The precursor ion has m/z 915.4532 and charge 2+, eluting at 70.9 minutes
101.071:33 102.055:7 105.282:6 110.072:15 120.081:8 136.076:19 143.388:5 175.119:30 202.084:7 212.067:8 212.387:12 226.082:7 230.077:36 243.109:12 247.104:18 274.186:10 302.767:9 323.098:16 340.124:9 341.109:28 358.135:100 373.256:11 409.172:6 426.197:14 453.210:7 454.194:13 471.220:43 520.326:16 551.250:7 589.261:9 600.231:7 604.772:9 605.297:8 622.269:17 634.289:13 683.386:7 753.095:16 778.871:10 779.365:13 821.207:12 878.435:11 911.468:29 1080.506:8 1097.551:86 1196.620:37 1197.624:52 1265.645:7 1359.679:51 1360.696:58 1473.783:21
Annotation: 358.135 -> b3, 1097.551 -> y8, 1197.624 -> y9 iso1, 1359.679 -> y10, 471.220 -> b4, 1196.620 -> y9, 230.077 -> b2, 101.071 -> immonium Q, 175.119 -> y1, 911.468 -> y7, 341.109 -> b3-NH3, 136.076 -> immonium Y, 520.326 -> y4, 454.194 -> b4-NH3, 634.289 -> b5, 243.109 -> int(NQ), 373.256 -> y3, 274.186 -> y2, 340.124 -> b3-H2O, 120.081 -> immonium F, 212.067 -> b2-H2O, 202.084 -> a2, 683.386 -> y5, 453.210 -> b4-H2O
Sequence: DNQLYVWNNYFVVR
Chance of being right: 0.99
Precursor neutral mass: 1828.892 Da

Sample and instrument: Species in the dataset: Mus musculus and Rattus norvegicus. Recorded for this sample: genotype: T178B knockdown (shRNA); treatment: affinity purification with anti-PTPRS; method: Q Exactive HF-X, HCD top25. Proteolytic enzyme: trypsin.